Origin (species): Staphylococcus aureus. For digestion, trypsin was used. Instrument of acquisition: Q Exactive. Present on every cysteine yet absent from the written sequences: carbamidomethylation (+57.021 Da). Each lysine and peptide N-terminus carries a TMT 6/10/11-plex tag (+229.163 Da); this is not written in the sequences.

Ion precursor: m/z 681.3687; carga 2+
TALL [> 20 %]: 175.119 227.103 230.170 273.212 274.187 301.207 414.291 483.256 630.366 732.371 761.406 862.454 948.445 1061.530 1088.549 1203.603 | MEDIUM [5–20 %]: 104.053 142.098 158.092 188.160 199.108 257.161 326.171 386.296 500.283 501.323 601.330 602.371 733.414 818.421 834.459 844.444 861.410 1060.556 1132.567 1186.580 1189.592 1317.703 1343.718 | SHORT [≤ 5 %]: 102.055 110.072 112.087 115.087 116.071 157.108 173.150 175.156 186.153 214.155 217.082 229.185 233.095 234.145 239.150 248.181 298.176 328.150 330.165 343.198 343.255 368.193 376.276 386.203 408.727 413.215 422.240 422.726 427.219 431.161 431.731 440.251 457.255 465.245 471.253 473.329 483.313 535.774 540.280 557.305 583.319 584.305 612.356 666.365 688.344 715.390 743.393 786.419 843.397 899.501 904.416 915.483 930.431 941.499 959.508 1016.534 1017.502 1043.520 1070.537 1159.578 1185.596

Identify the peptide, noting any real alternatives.
* ALSEMTPEVR	0.99

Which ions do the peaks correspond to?
imm E 102.055, imm M 104.053, imm R-NH3 112.087, y1-H2O 157.108, y1-NH3 158.092, y1 175.119, internal-TP 199.108, internal-SE 217.082, internal-PE 227.103, whole tag 230.170, internal-MT 233.095, y2-NH3 257.161, a1 273.212, y2 274.187, b1 301.207, internal-PEV 326.171, internal-TPE 328.150, internal-LSE 330.165, y3-NH3 386.203, a2 386.296, b2 414.291, internal-TPEV 427.219, a3 473.329, y4-NH3 483.256, b3-H2O 483.313, y4 500.283, b3 501.323, y5-H2O 583.319, y5-NH3 584.305, y5 601.330, a4 602.371, b4-H2O 612.356, b4 630.366, y6 732.371, a5 733.414, b5-H2O 743.393, b5 761.406, a6 834.459, y7-H2O 843.397, b6-H2O 844.444, y7 861.410, b6 862.454, y8-H2O 930.431, b7-H2O 941.499, y8 948.445, b7 959.508, y9-H2O 1043.520, a8 1060.556, y9 1061.530, b8-H2O 1070.537, b8 1088.549

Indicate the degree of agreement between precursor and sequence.
The error is +0.4 ppm, given a calculated m/z of 681.3684.

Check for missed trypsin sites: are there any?
It has none.